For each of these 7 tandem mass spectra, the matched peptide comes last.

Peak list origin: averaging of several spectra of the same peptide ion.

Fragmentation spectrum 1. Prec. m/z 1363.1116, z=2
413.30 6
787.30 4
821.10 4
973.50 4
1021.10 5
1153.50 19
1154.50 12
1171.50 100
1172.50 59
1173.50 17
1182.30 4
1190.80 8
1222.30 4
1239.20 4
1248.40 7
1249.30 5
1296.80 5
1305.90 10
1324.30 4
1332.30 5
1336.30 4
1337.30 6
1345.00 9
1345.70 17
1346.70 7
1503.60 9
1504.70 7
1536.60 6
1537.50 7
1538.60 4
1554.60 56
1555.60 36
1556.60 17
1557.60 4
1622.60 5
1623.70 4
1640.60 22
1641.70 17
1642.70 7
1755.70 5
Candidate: DDDILILTADHGC[+57.0215]DPTWTGTDHTR (0.90)
Elemental formula: C114H173N33O43S | Source protein: Phosphopentomutase (deoB, P0A6K6) | Residues: 338-361 | Species: Escherichia coli | Order not fixed by the main ion series: L7-A9, G12-D14, P15-T16, T18-D21, H22-R24
Fragment assignments: 413.30 = y3, 787.30 = y7, 821.10 = y14^2, 973.50 = y8, 1021.10 = y18^2, 1153.50 = y10-H2O, 1171.50 = y10, 1172.50 = y10+i, 1190.80 = y21^2, 1239.20 = y22-H2O^2, 1305.90 = y23^2, 1503.60 = y13, 1504.70 = y13+i, 1536.60 = b14-H2O, 1554.60 = b14, 1555.60 = b14+i, 1622.60 = y14-H2O, 1640.60 = y14, 1641.70 = y14+i, 1755.70 = y15

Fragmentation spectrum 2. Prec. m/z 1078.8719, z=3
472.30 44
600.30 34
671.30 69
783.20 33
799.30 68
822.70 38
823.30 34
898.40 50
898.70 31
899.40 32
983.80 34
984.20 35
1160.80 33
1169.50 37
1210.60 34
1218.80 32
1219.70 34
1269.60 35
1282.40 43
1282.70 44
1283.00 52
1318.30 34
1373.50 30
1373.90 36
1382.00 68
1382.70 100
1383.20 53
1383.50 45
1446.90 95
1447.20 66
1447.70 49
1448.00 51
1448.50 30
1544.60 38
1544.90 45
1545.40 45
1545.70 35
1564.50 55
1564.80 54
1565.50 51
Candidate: EQTPEKETEVQNEQPVVEEIVQAQEPVK (0.90)
Elemental formula: C138H224N36O53 | Source protein: Signal recognition particle receptor FtsY (ftsY, P10121) | Residues: 19-46 | Species: Escherichia coli | Order not fixed by the main ion series: E1-Q14, P15-V17, E18-I20, P26-V27
Fragment assignments: 472.30 = y4, 600.30 = y5, 671.30 = y6, 783.20 = y14^2, 799.30 = y7, 898.40 = y8, 983.80 = b17^2, 1169.50 = b20^2, 1218.80 = b21^2, 1269.60 = y11, 1283.00 = b22^2, 1318.30 = b23^2, 1382.00 = b24^2, 1446.90 = b25^2, 1544.90 = b27^2, 1564.80 = y14

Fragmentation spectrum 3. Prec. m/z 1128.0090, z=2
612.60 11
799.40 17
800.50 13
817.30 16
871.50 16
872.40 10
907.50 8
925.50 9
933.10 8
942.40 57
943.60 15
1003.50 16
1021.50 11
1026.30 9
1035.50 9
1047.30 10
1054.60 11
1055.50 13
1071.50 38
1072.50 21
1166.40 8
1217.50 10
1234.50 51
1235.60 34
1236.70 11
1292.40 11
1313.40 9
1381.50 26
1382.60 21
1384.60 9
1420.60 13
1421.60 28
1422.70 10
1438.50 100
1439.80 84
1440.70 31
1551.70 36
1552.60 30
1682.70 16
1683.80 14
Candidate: GEGEAEMLGFYEAMQNHTIK (0.99)
Elemental formula: C97H147N25O33S2 | Source protein: Uncharacterized protein YbiB (ybiB, P30177) | Residues: 53-72 | Species: Escherichia coli | Order not fixed by the main ion series: G1-E6, M14-K20
Fragment assignments: 799.40 = b8-H2O, 817.30 = b8, 871.50 = y7, 872.40 = y7+i, 933.10 = y16-H2O^2, 942.40 = y8, 943.60 = y8+i, 1021.50 = b10, 1071.50 = y9, 1072.50 = y9+i, 1166.40 = b11-H2O, 1217.50 = y10-NH3, 1234.50 = y10, 1235.60 = y10+i, 1313.40 = b12, 1381.50 = y11, 1382.60 = y11+i, 1384.60 = b13, 1420.60 = y12-H2O, 1421.60 = y12-NH3, 1422.70 = y12-NH3+i, 1438.50 = y12, 1551.70 = y13, 1552.60 = y13+i, 1682.70 = y14, 1683.80 = y14+i

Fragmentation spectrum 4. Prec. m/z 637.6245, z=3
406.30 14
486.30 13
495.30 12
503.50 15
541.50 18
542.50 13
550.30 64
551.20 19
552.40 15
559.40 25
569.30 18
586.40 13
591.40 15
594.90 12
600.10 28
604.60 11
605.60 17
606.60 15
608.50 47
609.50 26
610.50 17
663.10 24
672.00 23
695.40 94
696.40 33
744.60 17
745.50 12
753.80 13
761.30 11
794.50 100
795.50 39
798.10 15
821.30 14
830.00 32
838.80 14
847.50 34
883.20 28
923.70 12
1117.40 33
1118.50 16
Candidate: FSGNYGNM[+15.9949]TEVSYQVAK (0.99)
Elemental formula: C83H123N21O29S | Source protein: Protein YdgH (ydgH, P76177) | Residues: 267-283 | Species: Escherichia coli | Order not fixed by the main ion series: F1-N4, G6-N7, M8-E10, Y13-Q14
Fragment assignments: 406.30 = b4, 550.30 = b10-H2O^2, 559.40 = b10^2, 569.30 = b5, 586.40 = y10^2, 591.40 = y5-NH3, 608.50 = y5, 672.00 = y12^2, 695.40 = y6, 696.40 = y6+i, 753.80 = y13^2, 794.50 = y7, 795.50 = y7+i, 798.10 = b14^2, 830.00 = y15-H2O^2, 847.50 = b15^2, 883.20 = b16^2, 1117.40 = b10, 1118.50 = b10+i

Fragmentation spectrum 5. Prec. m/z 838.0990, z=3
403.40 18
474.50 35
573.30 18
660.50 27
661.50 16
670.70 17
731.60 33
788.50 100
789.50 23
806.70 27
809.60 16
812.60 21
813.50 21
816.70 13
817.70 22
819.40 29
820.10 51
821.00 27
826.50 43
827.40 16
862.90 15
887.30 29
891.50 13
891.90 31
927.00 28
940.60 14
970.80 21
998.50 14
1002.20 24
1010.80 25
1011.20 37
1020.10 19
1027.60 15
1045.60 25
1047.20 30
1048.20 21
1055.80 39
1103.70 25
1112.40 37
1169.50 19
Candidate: EVNGKPC[+57.0215]NVVELQGTVGASVAIDR (0.99)
Elemental formula: C105H178N32O37S | Source protein: Galactofuranose-binding protein YtfQ (ytfQ, P39325) | Residues: 144-167 | Species: Escherichia coli | Order not fixed by the main ion series: E1-V9, V10-L12, G14-T15
Fragment assignments: 403.40 = y3, 474.50 = y4, 573.30 = y5, 660.50 = y6, 661.50 = y6+i, 670.70 = b12^2, 731.60 = y7, 788.50 = y8, 789.50 = y8+i, 813.50 = b15^2, 862.90 = b16^2, 891.90 = b17^2, 927.00 = b18^2, 970.80 = b19^2, 998.50 = b9, 1011.20 = b20-H2O^2, 1020.10 = b20^2, 1027.60 = y11-H2O, 1045.60 = y11, 1055.80 = b21^2, 1112.40 = b22^2, 1169.50 = b23^2

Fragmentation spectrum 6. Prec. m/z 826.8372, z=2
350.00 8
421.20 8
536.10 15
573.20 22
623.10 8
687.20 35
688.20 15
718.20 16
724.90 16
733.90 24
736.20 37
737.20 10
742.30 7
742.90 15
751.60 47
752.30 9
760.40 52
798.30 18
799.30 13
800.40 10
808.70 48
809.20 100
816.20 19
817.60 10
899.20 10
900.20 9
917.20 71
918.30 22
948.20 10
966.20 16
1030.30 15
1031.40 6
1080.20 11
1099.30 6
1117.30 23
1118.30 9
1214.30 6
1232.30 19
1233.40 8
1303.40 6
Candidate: ADYADSLTENGTHGSD (0.99)
Elemental formula: C66H97N19O31 | Source protein: Nucleoside diphosphate kinase (ndk, P0A763) | Residues: 105-120 | Species: Escherichia coli | Order not fixed by the main ion series: A1-D2, G11-S15
Fragment assignments: 350.00 = b3, 421.20 = b4, 536.10 = b5, 573.20 = y6, 623.10 = b6, 687.20 = y7, 688.20 = y7+i, 718.20 = b7-H2O, 724.90 = y14-H2O^2, 733.90 = y14^2, 736.20 = b7, 737.20 = b7+i, 760.40 = b15^2, 809.20 = a8, 816.20 = y8, 817.60 = precursor-H2O^2, 899.20 = y9-H2O, 917.20 = y9, 918.30 = y9+i, 948.20 = b9-H2O, 966.20 = b9, 1030.30 = y10, 1031.40 = y10+i, 1080.20 = b10, 1099.30 = y11-H2O, 1117.30 = y11, 1118.30 = y11+i, 1214.30 = y12-H2O, 1232.30 = y12, 1233.40 = y12+i, 1303.40 = y13

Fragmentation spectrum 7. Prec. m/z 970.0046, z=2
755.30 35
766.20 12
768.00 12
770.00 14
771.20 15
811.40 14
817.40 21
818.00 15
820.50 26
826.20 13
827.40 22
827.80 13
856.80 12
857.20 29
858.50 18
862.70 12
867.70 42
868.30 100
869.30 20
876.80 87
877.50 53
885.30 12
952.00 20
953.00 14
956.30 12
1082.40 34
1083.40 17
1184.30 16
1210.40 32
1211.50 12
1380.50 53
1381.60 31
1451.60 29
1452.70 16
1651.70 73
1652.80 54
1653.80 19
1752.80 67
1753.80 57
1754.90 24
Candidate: DKPEDAVLDVQGIATVTPA (0.99)
Elemental formula: C84H139N21O31 | Source protein: Acid stress chaperone HdeA (hdeA, P0AES9) | Residues: 64-82 | Species: Escherichia coli | Order not fixed by the main ion series: D1-V7, G12-I13, T15-V16, P18-A19
Fragment assignments: 755.30 = b7, 857.20 = y9, 868.30 = b8, 869.30 = b8+i, 876.80 = b17^2, 956.30 = y10, 1082.40 = b10, 1083.40 = b10+i, 1210.40 = b11, 1211.50 = b11+i, 1380.50 = b13, 1381.60 = b13+i, 1451.60 = b14, 1452.70 = b14+i, 1651.70 = b16, 1652.80 = b16+i, 1752.80 = b17, 1753.80 = b17+i

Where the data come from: The sample was prepared from Escherichia coli. Method used for fragmentation: CID. MS2 resolution: low (0.5 m/z tolerance).